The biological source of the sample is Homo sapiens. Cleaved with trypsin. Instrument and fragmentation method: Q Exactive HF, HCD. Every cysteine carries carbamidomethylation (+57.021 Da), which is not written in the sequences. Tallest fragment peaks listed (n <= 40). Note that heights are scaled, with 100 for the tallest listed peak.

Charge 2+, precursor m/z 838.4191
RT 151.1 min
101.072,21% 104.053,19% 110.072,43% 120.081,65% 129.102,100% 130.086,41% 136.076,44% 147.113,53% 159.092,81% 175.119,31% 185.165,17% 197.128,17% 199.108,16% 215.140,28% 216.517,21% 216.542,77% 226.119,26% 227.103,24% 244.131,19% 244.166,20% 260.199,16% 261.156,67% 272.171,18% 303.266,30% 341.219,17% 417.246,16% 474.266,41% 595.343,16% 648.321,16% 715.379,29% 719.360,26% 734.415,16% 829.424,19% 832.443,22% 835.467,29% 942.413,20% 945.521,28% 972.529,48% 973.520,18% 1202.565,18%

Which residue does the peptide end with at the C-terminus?
Lysine, written K.

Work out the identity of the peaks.
147.113,y1
261.156,y2
417.246,y4
474.266,y5
734.415,y7
835.467,y8
972.529,y9
715.379,y13++
942.413,b8
1202.565,b10
129.102,y1-H2O
130.086,y1-NH3
244.131,y2-NH3
197.128,internal-TL-H2O
215.140,internal-TL
104.053,immonium M
110.072,immonium H
120.081,immonium F
159.092,immonium W

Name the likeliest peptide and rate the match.
MDWGTLHTFIGGVNK - 99%

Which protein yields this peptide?
Gap junction beta-6 protein (GJB6, O95452), residues 1 to 15.

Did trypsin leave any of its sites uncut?
The peptide contains none.

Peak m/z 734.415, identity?
m/z 734.415 is assigned as y7, that is, the last 7 residues (FIGGVNK), charge 1+.